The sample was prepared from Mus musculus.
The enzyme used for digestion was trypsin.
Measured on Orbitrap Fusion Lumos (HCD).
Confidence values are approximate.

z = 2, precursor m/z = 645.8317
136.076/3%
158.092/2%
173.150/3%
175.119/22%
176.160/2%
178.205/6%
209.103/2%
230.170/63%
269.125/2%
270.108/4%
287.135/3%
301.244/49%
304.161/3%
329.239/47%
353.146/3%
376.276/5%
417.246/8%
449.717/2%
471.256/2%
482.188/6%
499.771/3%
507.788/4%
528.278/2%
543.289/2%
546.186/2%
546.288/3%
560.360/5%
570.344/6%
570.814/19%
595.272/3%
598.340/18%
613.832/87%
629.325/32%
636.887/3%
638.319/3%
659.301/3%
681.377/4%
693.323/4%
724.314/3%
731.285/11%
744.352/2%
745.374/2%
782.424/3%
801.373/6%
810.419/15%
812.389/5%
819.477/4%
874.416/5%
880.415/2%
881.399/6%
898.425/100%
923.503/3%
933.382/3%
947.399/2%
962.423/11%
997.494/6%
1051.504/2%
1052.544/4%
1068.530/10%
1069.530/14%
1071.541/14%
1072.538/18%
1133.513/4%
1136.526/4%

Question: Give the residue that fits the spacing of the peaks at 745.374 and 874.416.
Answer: The step is 129.042; glutamate (E) has residue mass 129.043 and matches it.

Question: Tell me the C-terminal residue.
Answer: The residue is arginine (R).

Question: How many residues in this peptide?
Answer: A total of 9 residues.

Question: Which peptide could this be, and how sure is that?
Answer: (tmt)-VPGDM(ox)EIER (high)

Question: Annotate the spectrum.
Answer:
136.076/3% unassigned
158.092/2% y1-NH3
173.150/3% unassigned
175.119/22% y1
176.160/2% unassigned
178.205/6% unassigned
209.103/2% unassigned
230.170/63% intact tag
269.125/2% unassigned
270.108/4% int(PGD)
287.135/3% y2-NH3
301.244/49% a1
304.161/3% y2
329.239/47% b1
353.146/3% unassigned
376.276/5% unassigned
417.246/8% y3
449.717/2% unassigned
471.256/2% unassigned
482.188/6% unassigned
499.771/3% unassigned
507.788/4% unassigned
528.278/2% y4-H2O
543.289/2% unassigned
546.186/2% int(PGDM(ox)E)
546.288/3% y4
560.360/5% unassigned
570.344/6% a4
570.814/19% unassigned
595.272/3% unassigned
598.340/18% b4
613.832/87% parent-CH4SO(2+)
629.325/32% y5-CH4SO
636.887/3% unassigned
638.319/3% unassigned
659.301/3% unassigned
681.377/4% b5-CH4SO
693.323/4% y5
724.314/3% unassigned
731.285/11% unassigned
744.352/2% y6-CH4SO
745.374/2% b5
782.424/3% unassigned
801.373/6% y7-CH4SO
810.419/15% b6-CH4SO
812.389/5% unassigned
819.477/4% unassigned
874.416/5% b6
880.415/2% unassigned
881.399/6% unassigned
898.425/100% y8-CH4SO
923.503/3% b7-CH4SO
933.382/3% unassigned
947.399/2% unassigned
962.423/11% y8
997.494/6% unassigned
1051.504/2% unassigned
1052.544/4% b8-CH4SO
1068.530/10% unassigned
1069.530/14% unassigned
1071.541/14% unassigned
1072.538/18% unassigned
1133.513/4% unassigned
1136.526/4% unassigned